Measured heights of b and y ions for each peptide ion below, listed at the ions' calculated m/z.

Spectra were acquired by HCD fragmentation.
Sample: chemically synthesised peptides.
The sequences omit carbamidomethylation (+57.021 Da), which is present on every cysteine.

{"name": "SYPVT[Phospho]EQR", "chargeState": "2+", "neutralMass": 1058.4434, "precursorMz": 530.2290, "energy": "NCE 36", "mz": [175.119, 251.103, 303.178, 348.155, 405.181, 432.220, 613.234, 809.355], "ab": [40, 21, 74, 4, 100, 37, 13, 29], "annotation": ["y1", "b2", "y2", "b3", "y6++", "y3", "y4", "y6"]}

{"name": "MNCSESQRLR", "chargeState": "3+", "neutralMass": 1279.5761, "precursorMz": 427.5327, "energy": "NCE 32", "mz": [175.119, 246.091, 286.685, 288.203, 330.201, 394.722, 406.121, 438.238, 518.254, 575.275, 659.395, 875.469], "ab": [36, 6, 2, 5, 20, 14, 1, 35, 71, 100, 2, 2], "annotation": ["y1", "b2", "y4++", "y2", "y5++", "y6++", "b3", "y7++", "y8++", "y9++", "y5", "y7"]}

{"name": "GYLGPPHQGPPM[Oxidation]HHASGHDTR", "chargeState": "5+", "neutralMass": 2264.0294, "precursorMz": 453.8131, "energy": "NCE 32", "mz": [175.119, 221.092, 264.630, 276.167, 294.139, 339.825, 372.175, 391.194, 421.188, 440.705, 454.225, 509.234, 528.253, 560.918, 585.274, 593.269, 625.620, 631.278, 644.627, 672.306, 679.805, 708.315, 743.343, 772.345, 797.373, 840.874, 880.402, 889.400, 1017.461], "ab": [9, 36, 3, 100, 3, 4, 4, 12, 11, 22, 30, 12, 5, 12, 6, 11, 11, 16, 9, 27, 9, 17, 29, 5, 2, 2, 11, 8, 4], "annotation": ["y1", "b2", "y4++", "y2", "y8+++", "y9+++", "y7++", "y3", "y11+++", "y8++", "b9++", "y9++", "y4", "y15+++", "y5", "y16+++", "y17+++", "y11++", "y18+++", "y6", "y12++", "y13++", "y7", "y14++", "b15++", "y15++", "y8", "y16++", "y9"]}

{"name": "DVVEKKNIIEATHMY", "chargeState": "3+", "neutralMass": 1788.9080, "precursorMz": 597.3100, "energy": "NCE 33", "mz": [182.081, 215.103, 313.122, 314.171, 407.227, 432.700, 443.214, 450.181, 463.769, 520.311, 551.228, 584.832, 622.265, 670.875, 674.358, 699.404, 738.879, 739.404, 751.308, 788.414, 813.446, 864.392, 926.531, 977.476, 1091.519, 1219.614], "ab": [25, 100, 25, 18, 5, 2, 5, 31, 7, 2, 11, 2, 18, 3, 12, 4, 9, 17, 32, 22, 5, 16, 6, 4, 7, 2], "annotation": ["y1", "b2", "y2", "b3", "b7++", "y7++", "b4", "y3", "b8++", "b9++", "y4", "b10++", "y5", "b12++", "y11++", "b6", "y12++", "b13++", "y6", "y13++", "b7", "y7", "b8", "y8", "y9", "y10"]}

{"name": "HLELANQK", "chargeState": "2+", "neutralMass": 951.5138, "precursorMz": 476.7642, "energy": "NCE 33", "mz": [147.113, 251.150, 380.193, 389.214, 460.251, 493.277, 564.314, 573.336, 678.357, 702.378, 806.416, 815.462], "ab": [47, 100, 23, 19, 16, 24, 47, 28, 23, 95, 25, 42], "annotation": ["y1", "b2", "b3", "y3", "y4", "b4", "b5", "y5", "b6", "y6", "b7", "y7"]}

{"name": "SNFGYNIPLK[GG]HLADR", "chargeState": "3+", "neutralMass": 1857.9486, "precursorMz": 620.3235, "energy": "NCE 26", "mz": [175.119, 202.082, 290.146, 306.167, 349.151, 361.183, 406.172, 427.236, 474.267, 532.304, 569.235, 588.846, 611.326, 645.867, 727.399, 755.910, 796.362, 829.444, 853.464, 886.466, 966.548, 1063.601, 1176.685], "ab": [6, 54, 1, 1, 11, 4, 4, 3, 5, 68, 2, 19, 10, 32, 29, 100, 3, 81, 3, 2, 1, 32, 1], "annotation": ["y1", "b2", "y2", "y5++", "b3", "y3", "b4", "y6++", "y4", "y8++", "b5", "y9++", "y5", "y10++", "y11++", "y12++", "b7", "y13++", "y6", "y14++", "y7", "y8", "y9"]}

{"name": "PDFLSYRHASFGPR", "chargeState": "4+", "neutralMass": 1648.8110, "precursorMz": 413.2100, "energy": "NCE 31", "mz": [136.589, 165.100, 175.119, 213.087, 238.634, 272.172, 329.193, 339.503, 360.155, 363.182, 364.190, 386.198, 392.193, 393.200, 430.895, 440.222, 441.216, 460.223, 464.249, 473.239, 476.262, 479.918, 508.751, 518.260, 544.270, 545.781, 560.271, 563.294, 587.786, 589.297, 634.331, 645.839, 719.373, 771.390, 879.436], "ab": [2, 3, 16, 30, 5, 18, 64, 13, 18, 4, 1, 11, 12, 2, 6, 9, 2, 6, 6, 4, 54, 5, 26, 7, 13, 18, 1, 30, 8, 100, 10, 76, 2, 7, 8], "annotation": ["y2++", "y3++", "y1", "b2", "y4++", "y2", "y3", "b8+++", "b3", "b9+++", "y9+++", "y7++", "b10+++", "y10+++", "y11+++", "b7++", "b11+++", "b12+++", "y8++", "b4", "y4", "y12+++", "b8++", "y13+++", "b9++", "y9++", "b5", "y5", "b10++", "y10++", "y6", "y11++", "y12++", "y7", "b7"]}

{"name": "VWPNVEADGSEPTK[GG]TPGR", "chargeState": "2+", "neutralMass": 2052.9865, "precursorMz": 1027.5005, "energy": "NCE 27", "mz": [286.155, 329.193, 430.241, 497.251, 596.319, 672.379, 725.362, 779.379, 796.399, 836.400, 870.479, 884.927, 911.426, 977.966, 999.522, 1086.554, 1143.575, 1184.522, 1258.602, 1329.639, 1458.682, 1557.750, 1671.793, 1725.808, 1768.846], "ab": [7, 19, 12, 2, 4, 2, 1, 2, 1, 1, 30, 100, 1, 9, 7, 5, 18, 1, 14, 15, 14, 3, 2, 1, 6], "annotation": ["b2", "y3", "y4", "b4", "b5", "y5", "b6", "y14++", "b7", "y15++", "y7", "y16++", "b8", "y17++", "y8", "y9", "y10", "b11", "y11", "y12", "y13", "y14", "y15", "b15", "y16"]}

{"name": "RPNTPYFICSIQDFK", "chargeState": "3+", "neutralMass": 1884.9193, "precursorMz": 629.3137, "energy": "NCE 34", "mz": [147.113, 254.161, 283.656, 294.181, 368.204, 369.195, 409.208, 438.722, 449.210, 469.252, 495.264, 537.267, 650.351, 729.368, 737.383, 876.436, 897.413, 989.520, 1010.498, 1157.566, 1236.583], "ab": [17, 1, 9, 29, 2, 2, 15, 7, 5, 31, 2, 21, 15, 96, 43, 100, 64, 20, 20, 6, 2], "annotation": ["y1", "b2", "b5++", "y2", "b3", "y6++", "y3", "b7++", "y7++", "b4", "b8++", "y4", "y5", "b6", "y6", "b7", "y7", "b8", "y8", "y9", "b10"]}

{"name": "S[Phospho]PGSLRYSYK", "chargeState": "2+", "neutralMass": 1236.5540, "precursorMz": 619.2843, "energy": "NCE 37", "mz": [147.113, 265.058, 310.176, 397.208, 458.748, 487.259, 535.785, 560.271, 716.373, 829.457, 916.489, 973.510], "ab": [69, 3, 19, 8, 10, 12, 69, 9, 13, 17, 100, 79], "annotation": ["y1", "b2", "y2", "y3", "y7++", "y8++", "y9++", "y4", "y5", "y6", "y7", "y8"]}

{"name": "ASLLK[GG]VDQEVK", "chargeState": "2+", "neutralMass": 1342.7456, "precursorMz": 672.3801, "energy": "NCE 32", "mz": [147.113, 159.076, 246.181, 272.160, 375.224, 385.245, 480.261, 485.272, 503.282, 536.803, 593.346, 618.309, 627.382, 636.862, 717.378, 726.451, 841.478, 959.516, 969.536, 1072.600, 1098.579, 1185.684, 1197.647], "ab": [21, 8, 22, 24, 8, 9, 18, 5, 23, 37, 14, 49, 12, 4, 100, 6, 2, 100, 1, 45, 3, 8, 2], "annotation": ["y1", "b2", "y2", "b3", "y3", "b4", "y7++", "b8++", "y4", "y8++", "y9++", "y5", "b5", "y10++", "y6", "b6", "b7", "y7", "b8", "y8", "b9", "y9", "b10"]}